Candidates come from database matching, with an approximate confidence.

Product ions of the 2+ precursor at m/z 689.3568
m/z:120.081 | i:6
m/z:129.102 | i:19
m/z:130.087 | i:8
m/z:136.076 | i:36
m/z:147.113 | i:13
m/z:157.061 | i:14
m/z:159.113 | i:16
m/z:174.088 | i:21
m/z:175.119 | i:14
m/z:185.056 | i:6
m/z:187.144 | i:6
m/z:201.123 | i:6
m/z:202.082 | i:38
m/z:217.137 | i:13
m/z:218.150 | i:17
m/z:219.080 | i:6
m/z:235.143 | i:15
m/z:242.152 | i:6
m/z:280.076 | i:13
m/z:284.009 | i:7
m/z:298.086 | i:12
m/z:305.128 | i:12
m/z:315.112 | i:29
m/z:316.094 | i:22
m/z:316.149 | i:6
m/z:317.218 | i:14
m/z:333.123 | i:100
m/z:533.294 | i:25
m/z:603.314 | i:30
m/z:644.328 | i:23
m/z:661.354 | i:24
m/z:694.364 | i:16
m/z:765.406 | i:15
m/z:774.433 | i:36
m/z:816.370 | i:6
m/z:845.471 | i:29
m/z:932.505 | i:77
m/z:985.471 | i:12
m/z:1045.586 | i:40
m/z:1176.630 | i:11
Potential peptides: {"NSMLSAIQSEVAK": 0.99}
Elemental formula: C57H100N16O21S
Matched intensity: 72%
Precursor neutral mass: 1376.699 Da
Residues whose order the peaks leave open: N1-S2, S9-E10
What each peak is: y1-H2O (129.102), y1-NH3 (130.087), y1 (147.113), a2 (174.088), b2-NH3 (185.056), y2-NH3 (201.123), b2 (202.082), y2 (218.150), int SM (219.080), int IQ (242.152), a3 (305.128), b3-H2O (315.112), b3-NH3 (316.094), int SEV (316.149), y3 (317.218), b3 (333.123), y5 (533.294), y6-NH3 (644.328), y6 (661.354), y7 (774.433), y8 (845.471), y9 (932.505), y10 (1045.586), y11 (1176.630)

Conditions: Source species: Homo sapiens. For these spectra the fragmentation method was HCD.